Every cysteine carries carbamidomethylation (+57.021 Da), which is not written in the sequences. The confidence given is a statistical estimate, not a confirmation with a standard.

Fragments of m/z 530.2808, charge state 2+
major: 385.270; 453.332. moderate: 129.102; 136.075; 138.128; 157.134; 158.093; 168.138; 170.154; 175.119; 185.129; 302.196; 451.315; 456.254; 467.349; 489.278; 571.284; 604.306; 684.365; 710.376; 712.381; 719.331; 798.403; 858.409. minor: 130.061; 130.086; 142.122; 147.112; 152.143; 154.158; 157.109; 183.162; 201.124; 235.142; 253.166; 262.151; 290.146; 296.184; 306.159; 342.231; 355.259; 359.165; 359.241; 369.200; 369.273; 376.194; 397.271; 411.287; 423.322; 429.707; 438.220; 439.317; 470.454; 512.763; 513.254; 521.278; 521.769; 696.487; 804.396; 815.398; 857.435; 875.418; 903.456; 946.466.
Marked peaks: 157.134 a2, 175.119 y1, 571.284 b5, 489.278 y4, 719.331 y6, 158.093 y1-NH3, 185.129 b2, 604.306 y5, 858.409 y7-NH3, 798.403 b7, 684.365 b6, 456.254 b4, 521.769 precursor-NH3²⁺, 521.278 precursor-H2O²⁺, 359.165 y3-NH3, 376.194 y3, 262.151 y2, 157.109 y1-H2O, 438.220 y7²⁺, 429.707 y7-NH3²⁺
Best candidate: ALRDDLNSR [0.99]
Formula: C42H74N16O16
Calculated mass: 1058.5469 Da
Precursor error: +0.2 ppm
Cleavages seen: 7 of 8
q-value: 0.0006
Neutral mass: 1058.547 Da
Order not fixed by the main ion series: A1-L2

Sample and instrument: Recorded for this sample: organism: Clostridium kluyveri-dominated enrichment culture; material: cell pellet; medium: mineral medium. The sample was digested using trypsin. For these measurements the instrument was Q Exactive and fragmentation was done by HCD.